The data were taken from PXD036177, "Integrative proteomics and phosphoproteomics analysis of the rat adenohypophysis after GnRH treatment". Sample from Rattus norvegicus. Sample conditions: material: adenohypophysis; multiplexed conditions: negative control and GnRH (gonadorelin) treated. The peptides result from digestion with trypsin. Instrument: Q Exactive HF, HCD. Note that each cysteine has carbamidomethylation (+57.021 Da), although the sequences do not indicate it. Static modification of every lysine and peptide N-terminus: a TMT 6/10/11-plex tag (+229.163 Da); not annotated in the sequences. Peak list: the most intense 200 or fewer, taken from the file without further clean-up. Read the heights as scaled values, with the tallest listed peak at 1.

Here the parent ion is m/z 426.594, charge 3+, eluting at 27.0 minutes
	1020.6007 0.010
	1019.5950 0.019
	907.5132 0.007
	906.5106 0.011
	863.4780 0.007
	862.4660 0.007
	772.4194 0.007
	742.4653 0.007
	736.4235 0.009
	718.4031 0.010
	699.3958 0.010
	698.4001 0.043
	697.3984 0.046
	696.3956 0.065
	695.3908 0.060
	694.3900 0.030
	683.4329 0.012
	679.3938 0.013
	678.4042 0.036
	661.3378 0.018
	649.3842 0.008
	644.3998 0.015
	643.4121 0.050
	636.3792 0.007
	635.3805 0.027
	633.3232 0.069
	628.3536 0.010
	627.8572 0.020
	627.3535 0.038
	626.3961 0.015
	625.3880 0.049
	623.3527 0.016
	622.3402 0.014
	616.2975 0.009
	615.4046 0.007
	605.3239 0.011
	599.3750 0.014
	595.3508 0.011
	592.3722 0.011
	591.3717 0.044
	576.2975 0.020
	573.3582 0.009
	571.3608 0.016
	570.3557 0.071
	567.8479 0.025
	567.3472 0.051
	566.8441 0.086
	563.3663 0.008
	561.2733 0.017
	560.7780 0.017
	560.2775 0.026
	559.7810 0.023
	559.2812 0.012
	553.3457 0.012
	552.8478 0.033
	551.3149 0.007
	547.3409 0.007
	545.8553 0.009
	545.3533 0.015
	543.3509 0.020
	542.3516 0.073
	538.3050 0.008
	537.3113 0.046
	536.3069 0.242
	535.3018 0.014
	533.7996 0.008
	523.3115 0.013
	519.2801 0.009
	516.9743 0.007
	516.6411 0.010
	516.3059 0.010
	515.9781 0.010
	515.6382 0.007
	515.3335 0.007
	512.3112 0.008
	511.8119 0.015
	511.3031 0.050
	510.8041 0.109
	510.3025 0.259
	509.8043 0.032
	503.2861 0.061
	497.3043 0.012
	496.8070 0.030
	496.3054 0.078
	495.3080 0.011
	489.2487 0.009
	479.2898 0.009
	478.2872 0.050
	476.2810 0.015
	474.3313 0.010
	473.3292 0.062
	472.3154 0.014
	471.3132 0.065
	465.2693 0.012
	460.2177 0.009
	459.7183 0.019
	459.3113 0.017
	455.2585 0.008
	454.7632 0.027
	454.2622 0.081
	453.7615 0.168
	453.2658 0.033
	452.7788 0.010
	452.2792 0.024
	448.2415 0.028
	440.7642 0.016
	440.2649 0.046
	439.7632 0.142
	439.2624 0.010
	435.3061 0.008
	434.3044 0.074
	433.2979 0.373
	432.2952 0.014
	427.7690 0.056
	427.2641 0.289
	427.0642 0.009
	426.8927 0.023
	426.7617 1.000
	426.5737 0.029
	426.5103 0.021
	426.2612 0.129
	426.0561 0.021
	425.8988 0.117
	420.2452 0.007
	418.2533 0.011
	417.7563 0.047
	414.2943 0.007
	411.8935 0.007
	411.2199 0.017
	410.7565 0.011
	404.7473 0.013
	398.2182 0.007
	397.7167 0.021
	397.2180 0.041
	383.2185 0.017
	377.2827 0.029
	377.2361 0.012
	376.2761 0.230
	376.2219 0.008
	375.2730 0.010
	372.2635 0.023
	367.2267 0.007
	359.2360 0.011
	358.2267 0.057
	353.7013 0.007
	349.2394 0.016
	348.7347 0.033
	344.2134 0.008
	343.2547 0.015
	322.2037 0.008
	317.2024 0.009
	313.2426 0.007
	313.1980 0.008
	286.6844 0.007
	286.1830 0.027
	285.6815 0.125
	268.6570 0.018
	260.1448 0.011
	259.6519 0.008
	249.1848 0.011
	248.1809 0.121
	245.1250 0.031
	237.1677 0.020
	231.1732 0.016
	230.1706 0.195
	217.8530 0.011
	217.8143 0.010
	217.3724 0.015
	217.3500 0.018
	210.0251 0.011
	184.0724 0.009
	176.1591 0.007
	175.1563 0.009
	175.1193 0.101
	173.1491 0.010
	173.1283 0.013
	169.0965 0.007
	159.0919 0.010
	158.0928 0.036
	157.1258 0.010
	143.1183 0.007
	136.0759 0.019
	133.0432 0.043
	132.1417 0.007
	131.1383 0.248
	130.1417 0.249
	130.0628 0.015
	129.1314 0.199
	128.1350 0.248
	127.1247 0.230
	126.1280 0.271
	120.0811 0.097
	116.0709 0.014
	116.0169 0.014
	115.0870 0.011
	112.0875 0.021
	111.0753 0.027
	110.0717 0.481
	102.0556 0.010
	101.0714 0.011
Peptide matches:
1. QLATVCK, secure, 99%
Formula: C50[13C]8H102N12[15N]2O15S
Monoisotopic mass: 1276.7579 Da
Intensity explained: 28%
Bonds covered: 6 of 6
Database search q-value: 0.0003
Order not shown by the fragments: none
Identified fragments:
mz,ion
101.0714,Q immonium
126.1280,tag reporter
127.1247,tag reporter
128.1350,tag reporter
129.1314,tag reporter
130.1417,tag reporter
131.1383,tag reporter
132.1417,tag reporter isotope
133.0432,C(cam) immonium
230.1706,tag ion
231.1732,tag ion isotope
260.1448,y2-NH3 2+
268.6570,y2 2+
358.2267,b1
376.2761,y1
377.2827,y1 isotope
471.3132,b2
472.3154,b2 isotope
519.2801,y2-NH3
536.3069,y2
537.3113,y2 isotope
542.3516,b3
543.3509,b3 isotope
625.3880,b4-H2O
626.3961,b4-H2O isotope
635.3805,y3
636.3792,y3 isotope
736.4235,y4
742.4653,b5